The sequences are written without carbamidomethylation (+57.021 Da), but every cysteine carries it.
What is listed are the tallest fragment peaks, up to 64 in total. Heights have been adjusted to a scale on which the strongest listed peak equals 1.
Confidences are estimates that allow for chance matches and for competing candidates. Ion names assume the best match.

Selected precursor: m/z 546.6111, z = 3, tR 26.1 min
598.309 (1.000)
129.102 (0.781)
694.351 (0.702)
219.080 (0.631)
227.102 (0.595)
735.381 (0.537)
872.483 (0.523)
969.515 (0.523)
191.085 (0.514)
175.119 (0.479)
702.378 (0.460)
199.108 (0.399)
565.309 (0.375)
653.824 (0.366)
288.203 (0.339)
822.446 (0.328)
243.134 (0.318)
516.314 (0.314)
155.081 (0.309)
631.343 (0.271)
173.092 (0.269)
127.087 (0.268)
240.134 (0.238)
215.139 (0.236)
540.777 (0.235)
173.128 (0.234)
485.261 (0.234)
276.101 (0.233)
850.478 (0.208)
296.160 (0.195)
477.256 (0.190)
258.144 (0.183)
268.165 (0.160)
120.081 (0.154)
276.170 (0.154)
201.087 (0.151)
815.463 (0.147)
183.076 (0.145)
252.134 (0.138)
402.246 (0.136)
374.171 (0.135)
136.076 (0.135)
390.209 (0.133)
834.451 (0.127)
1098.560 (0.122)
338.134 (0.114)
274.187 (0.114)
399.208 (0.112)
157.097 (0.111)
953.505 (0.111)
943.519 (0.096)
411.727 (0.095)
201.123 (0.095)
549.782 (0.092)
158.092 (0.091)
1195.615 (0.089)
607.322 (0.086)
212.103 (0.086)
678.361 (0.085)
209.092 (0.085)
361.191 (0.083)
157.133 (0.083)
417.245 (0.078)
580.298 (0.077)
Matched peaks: 175.119 y1, 274.187 y2, 402.246 y3, 565.309 y4, 694.351 y5, 822.446 y6, 411.727 y6++, 969.515 y7, 485.261 y7++, 1098.560 y8, 549.782 y8++, 1195.615 y9, 598.309 y9++, 201.087 b2, 158.092 y1-NH3, 540.777 y8-H2O++, 653.824 y10-H2O++, 183.076 b2-H2O, 296.160 b3-H2O, 173.092 a2, 374.171 int(PEF), 120.081 imm F, 136.076 imm Y
Top candidate: EALEPEFKEYQVR
How sure: very high, 99%
Mass error: +1.1 ppm; Matched intensity: 38%; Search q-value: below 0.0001; Taxon: Aliivibrio salmonicida; Order taken from the database: E1-A2, L3-E4

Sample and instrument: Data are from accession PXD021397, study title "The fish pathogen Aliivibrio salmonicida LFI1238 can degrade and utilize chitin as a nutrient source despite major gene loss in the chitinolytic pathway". Sample source (organism): Aliivibrio salmonicida LFI1238. The sample: strain: LFI1238; medium: minimal medium with 1% beta-chitin as sole carbon source; time: mid-exponential phase. enzyme=trypsin. Fragment spectra were generated by HCD and measured on Q Exactive.